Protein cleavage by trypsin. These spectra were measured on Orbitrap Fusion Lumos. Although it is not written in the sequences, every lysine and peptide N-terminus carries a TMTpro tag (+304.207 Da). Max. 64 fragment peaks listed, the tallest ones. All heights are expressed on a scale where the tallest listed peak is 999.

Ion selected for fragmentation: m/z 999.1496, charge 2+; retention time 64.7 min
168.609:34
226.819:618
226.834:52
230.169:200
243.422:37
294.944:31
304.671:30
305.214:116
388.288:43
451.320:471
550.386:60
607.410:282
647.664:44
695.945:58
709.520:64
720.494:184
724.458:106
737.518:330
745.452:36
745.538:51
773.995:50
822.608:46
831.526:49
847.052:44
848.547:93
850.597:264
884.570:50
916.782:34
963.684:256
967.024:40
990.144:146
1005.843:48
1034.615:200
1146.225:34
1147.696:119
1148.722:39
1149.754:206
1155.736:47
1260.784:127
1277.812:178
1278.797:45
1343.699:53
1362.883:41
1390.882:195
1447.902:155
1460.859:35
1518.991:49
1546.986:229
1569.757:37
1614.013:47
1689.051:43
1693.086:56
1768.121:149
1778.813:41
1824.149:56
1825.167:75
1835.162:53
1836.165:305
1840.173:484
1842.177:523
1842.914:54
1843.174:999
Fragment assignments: 451.32 y1, 550.39 y2, 607.41 y3, 720.49 y4, 848.55 y5, 1034.62 y7, 1147.70 y8, 1260.78 y9, 737.52 b1, 850.60 b2, 963.68 b3, 1149.75 b5, 1277.81 b6, 1390.88 b7, 695.95 b7(2+), 1447.90 b8, 724.46 b8(2+), 1546.99 b9, 774.00 b9(2+), 831.53 y5-NH3, 709.52 a1, 822.61 a2, 1518.99 a9, 990.14 p-H2O(2+), 305.21 cleaved tag
Top candidate: KIIGEQLGVK (almost certain, 99%)
PTMs: only the fixed ones
Error: -1.0 ppm
Intensity explained: 47%
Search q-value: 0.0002